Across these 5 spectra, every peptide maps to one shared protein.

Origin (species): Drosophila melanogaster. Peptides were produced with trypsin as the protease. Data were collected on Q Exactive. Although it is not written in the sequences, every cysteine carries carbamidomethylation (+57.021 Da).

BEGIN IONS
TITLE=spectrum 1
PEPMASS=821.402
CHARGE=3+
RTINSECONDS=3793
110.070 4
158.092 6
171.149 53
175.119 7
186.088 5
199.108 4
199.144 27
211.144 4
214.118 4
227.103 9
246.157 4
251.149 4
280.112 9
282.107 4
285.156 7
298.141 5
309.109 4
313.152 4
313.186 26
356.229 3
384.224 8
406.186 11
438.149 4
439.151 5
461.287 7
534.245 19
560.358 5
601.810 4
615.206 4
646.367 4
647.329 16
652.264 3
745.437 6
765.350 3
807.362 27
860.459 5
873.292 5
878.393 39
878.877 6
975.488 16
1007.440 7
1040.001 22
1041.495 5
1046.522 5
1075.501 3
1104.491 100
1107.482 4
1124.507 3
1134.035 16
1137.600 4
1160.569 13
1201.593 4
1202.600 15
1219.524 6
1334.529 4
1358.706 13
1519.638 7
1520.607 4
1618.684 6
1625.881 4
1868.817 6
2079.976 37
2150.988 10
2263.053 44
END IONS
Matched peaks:
110.070 → immonium H
158.092 → y1-17
171.149 → a2
175.119 → y1
186.088 → int(NA)
199.108 → int(PE-28)
199.144 → b2
211.144 → int(PI)
214.118 → int(VN)
227.103 → int(PE)
246.157 → y2
251.149 → int(LH)
285.156 → int(VNA)
298.141 → int(PEA)
313.186 → b3
356.229 → a4
384.224 → b4
406.186 → y3
461.287 → int(PILH)
534.245 → y4
560.358 → int(PILHV)
647.329 → y5
807.362 → y6
878.393 → y7
1007.440 → y8
1040.001 → y18(2+)
1075.501 → y19(2+)
1104.491 → y9
1219.524 → y10
1334.529 → y11
1358.706 → b13
1519.638 → y13
1618.684 → y14
1868.817 → y16
Proposed peptides: {"VVNAPILHVNADDPEACIQCAR": "confident"}

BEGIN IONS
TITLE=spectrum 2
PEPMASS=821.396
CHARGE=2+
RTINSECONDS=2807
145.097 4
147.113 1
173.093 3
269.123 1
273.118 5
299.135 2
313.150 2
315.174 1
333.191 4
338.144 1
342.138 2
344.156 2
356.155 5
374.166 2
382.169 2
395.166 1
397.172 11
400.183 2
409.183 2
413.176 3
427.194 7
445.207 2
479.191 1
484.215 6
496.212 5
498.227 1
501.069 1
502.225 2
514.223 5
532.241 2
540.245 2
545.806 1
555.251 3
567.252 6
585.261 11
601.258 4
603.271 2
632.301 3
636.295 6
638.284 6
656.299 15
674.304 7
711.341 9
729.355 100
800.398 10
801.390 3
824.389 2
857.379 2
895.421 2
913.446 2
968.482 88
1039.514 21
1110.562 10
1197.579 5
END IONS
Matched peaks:
145.097 → a2
147.113 → y1
173.093 → b2
273.118 → int(ASGG)
299.135 → b4-18
333.191 → y2
356.155 → b5-18
374.166 → b5
397.172 → int(PPSD)
427.194 → b6-18
445.207 → b6
514.223 → b7-18
532.241 → b7
585.261 → b8-18
603.271 → b8
632.301 → y5
656.299 → b9-18
674.304 → b9
711.341 → y6-18
729.355 → y6
800.398 → y7
824.389 → b11-18
895.421 → b12-18
913.446 → b12
968.482 → y9
1039.514 → y10
1110.562 → y11
1197.579 → y12
Proposed peptides: {"TASGGASAAPAAPPSDWK": "confident"}

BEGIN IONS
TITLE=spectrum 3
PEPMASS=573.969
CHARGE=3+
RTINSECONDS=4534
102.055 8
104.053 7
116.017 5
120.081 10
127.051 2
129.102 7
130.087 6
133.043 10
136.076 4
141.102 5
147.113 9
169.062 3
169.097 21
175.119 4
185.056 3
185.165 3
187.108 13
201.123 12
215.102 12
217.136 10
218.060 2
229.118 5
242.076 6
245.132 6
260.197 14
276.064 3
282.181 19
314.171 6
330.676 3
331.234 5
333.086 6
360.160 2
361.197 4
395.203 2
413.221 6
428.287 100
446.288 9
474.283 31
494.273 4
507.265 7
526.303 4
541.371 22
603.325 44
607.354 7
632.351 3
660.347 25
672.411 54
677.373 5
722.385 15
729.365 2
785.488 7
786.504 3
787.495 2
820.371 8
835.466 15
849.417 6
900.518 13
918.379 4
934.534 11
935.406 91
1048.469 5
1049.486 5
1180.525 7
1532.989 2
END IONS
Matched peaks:
102.055 → immonium E
104.053 → immonium M
120.081 → immonium F
129.102 → y1-18
130.087 → y1-17
133.043 → immonium C(cam)
141.102 → int(PA-28)
147.113 → y1
169.097 → int(PA)
201.123 → int(DI-28)
217.136 → int(IM-28)
218.060 → int(GC)
229.118 → int(DI)
245.132 → int(IM)
260.197 → y2
276.064 → int(CD)
282.181 → int(IPA)
330.676 → b6(2+)
331.234 → y3
333.086 → int(GCD)
360.160 → int(DIM)
361.197 → b3
413.221 → int(MIPA)
428.287 → y4
446.288 → a4
474.283 → b4
541.371 → y5
603.325 → b5
632.351 → a6
660.347 → b6
672.411 → y6
785.488 → y7
820.371 → b7
900.518 → y8
918.379 → b8-17
935.406 → b8
Proposed peptides: {"RFGLEGCDIMIPAIK": "confident"}
Probable co-eluting peptide: DVVIDIVGYR, 2+, precursor 574.82. Ions: y1 175.119, b2 215.102, b3 314.171, y3 395.203, y4 494.273, y5 607.354, y6 722.385, y7 835.466, y8 934.534

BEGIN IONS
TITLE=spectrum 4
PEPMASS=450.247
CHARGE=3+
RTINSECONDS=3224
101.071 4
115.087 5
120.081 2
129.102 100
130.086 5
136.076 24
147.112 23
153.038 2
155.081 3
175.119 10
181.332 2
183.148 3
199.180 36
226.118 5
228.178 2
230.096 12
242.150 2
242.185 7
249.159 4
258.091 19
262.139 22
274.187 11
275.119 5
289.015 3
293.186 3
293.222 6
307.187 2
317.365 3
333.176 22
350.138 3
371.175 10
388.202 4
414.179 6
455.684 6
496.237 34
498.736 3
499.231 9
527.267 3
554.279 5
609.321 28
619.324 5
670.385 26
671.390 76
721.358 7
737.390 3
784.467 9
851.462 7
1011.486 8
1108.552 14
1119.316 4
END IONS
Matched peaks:
101.071 → immonium Q
129.102 → y1-18
130.086 → y1-17
136.076 → immonium Y
147.112 → y1
242.185 → b2
262.139 → y2
333.176 → y3
371.175 → int(PCL)
496.237 → y4
499.231 → int(PCLQ)
554.279 → y9(2+)
609.321 → y5
Proposed peptides: {"LKPCLQLYADK": "confident"}

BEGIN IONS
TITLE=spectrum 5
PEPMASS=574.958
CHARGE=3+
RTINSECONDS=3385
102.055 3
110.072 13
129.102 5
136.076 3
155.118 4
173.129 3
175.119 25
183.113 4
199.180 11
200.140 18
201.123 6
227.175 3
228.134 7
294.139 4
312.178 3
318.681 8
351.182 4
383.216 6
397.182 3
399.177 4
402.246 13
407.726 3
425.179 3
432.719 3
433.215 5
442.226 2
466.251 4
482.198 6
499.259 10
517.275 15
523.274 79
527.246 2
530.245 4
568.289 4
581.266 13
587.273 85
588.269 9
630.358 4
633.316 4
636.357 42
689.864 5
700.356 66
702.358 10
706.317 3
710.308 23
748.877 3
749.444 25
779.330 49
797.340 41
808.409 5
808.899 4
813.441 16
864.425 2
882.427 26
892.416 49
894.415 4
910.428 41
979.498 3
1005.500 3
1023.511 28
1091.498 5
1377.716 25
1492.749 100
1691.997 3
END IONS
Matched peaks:
102.055 → immonium E
110.072 → immonium H
173.129 → int(SI-28)
175.119 → y1
183.113 → int(SI-18)
199.180 → int(IL-28)
201.123 → int(SI)
227.175 → int(IL)
294.139 → y5(2+)
312.178 → y2
383.216 → y3
397.182 → a4
399.177 → b8(2+)
425.179 → b4
466.251 → y4-64
482.198 → b5
523.274 → y5-64
530.245 → y4
581.266 → b6
587.273 → y5
636.357 → y6-64
700.356 → y6
710.308 → b7
749.444 → y7-64
779.330 → b8-18
797.340 → b8
813.441 → y7
882.427 → a9
892.416 → b9-18
910.428 → b9
1005.500 → b10-18
1023.511 → b10
Proposed peptides: {"ATDHGVESILIGM[Oxidation]AHR": "confident"}

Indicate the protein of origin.
2-oxoglutarate dehydrogenase, mitochondrial (Ogdh2, Q95T35).

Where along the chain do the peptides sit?
TASGGASAAPAAPPSDWK (121-138), RFGLEGCDIMIPAIK (295-309), ATDHGVESILIGMAHR (315-330), VVNAPILHVNADDPEACIQCAR (484-505), LKPCLQLYADK (550-560).

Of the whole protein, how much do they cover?
The protein has 1282 residues and they cover 82 of them (6%).